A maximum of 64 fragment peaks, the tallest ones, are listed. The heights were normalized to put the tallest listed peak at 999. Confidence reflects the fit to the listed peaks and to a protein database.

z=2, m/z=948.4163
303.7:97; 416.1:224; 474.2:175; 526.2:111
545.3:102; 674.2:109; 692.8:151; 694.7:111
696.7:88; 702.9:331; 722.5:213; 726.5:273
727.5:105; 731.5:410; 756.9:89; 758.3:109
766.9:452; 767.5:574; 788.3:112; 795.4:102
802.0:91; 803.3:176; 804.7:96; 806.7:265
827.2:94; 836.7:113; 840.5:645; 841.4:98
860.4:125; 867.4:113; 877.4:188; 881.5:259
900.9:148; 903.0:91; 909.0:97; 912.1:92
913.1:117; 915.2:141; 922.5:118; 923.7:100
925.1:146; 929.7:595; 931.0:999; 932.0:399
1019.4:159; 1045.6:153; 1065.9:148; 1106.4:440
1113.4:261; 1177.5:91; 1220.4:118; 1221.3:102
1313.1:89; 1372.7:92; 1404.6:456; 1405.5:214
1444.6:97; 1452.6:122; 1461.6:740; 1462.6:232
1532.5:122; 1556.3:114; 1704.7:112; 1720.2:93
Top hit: DTFAGPSNSSEEEELQR (prob. 99%)
Modifications: none
Formula: C77H118N22O34
Precursor error: -0.0 ppm
Cleavages seen: 11 of 16
Protein's organism: Ceratopteris richardii
Residues whose order the peaks leave open: D1-T2, P6-S7, S10-E11, L15-R17
Peak labels:
416.1 y3
474.2 b5-H2O
545.3 y4
674.2 y5
702.9 y12++
731.5 y13++
766.9 y14++
803.3 y6
840.5 y15++
877.4 b9
1019.4 y8
1106.4 y9
1220.4 y10
1221.3 y10 isotope
1404.6 y12
1405.5 y12 isotope
1461.6 y13
1462.6 y13 isotope
1532.5 y14

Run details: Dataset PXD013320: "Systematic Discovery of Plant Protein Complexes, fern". The sample was obtained from Ceratopteris richardii. Proteins were proteolysed with trypsin. Acquisition was done on Orbitrap Fusion. Fragments were measured at unit resolution, so match them within 0.5 m/z.